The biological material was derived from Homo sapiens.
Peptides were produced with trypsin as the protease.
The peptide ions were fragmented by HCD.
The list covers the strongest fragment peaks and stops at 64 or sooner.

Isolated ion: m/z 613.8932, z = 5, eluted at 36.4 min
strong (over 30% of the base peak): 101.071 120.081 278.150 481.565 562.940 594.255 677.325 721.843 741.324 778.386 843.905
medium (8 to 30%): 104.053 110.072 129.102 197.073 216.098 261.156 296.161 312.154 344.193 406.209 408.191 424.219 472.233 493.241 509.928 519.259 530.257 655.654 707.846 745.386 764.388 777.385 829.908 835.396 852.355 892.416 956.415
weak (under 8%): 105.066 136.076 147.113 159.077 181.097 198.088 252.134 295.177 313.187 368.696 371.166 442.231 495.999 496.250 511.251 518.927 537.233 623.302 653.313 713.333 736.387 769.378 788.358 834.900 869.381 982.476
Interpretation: HRSNQLFNGHGGHIMPPTQSQFGEM(ox)GGK [0.99]
Modifications: oxidation on M25; Precursor mass error: +4.9 ppm; Protein match: Eukaryotic translation initiation factor 4 gamma 2 (EIF4G2, P78344); Organism: Homo sapiens; Observed mass: 3064.430 Da; Stretches of unproven order: H1-Q5, N8-G12, P16-Q19
Fragment ions: 721.843 is b13^2+, 843.905 is b15^2+, 741.324 is y7, 778.386 is b14^2+, 594.255 is y6, 278.150 is int. PPT-H2O, 101.071 is immonium Q, 120.081 is immonium F, 481.565 is b13^3+, 562.940 is b15^3+, 677.325 is y7-CH4SO, 519.259 is b14^3+, 530.257 is y6-CH4SO, 956.415 is y9, 296.161 is int. PPT, 424.219 is int. PPTQ, 312.154 is b5^2+, 892.416 is y9-CH4SO, 216.098 is int. QS, 110.072 is immonium H, 261.156 is y3, 408.191 is y4, 104.053 is immonium M, 852.355 is y8-NH3, 835.396 is b15-NH3^2+, 344.193 is y4-CH4SO, 129.102 is y1-H2O, 368.696 is b6^2+, 653.313 is b12^2+, 869.381 is y8, 713.333 is b13-NH3^2+, 147.113 is y1, 623.302 is b5, 371.166 is y7^2+, 511.251 is int. PPTQS, 198.088 is int. QS-H2O, 982.476 is b18-H2O^2+, 834.900 is b15-H2O^2+, 442.231 is b7^2+, 736.387 is b6, 537.233 is y5, 769.378 is b14-H2O^2+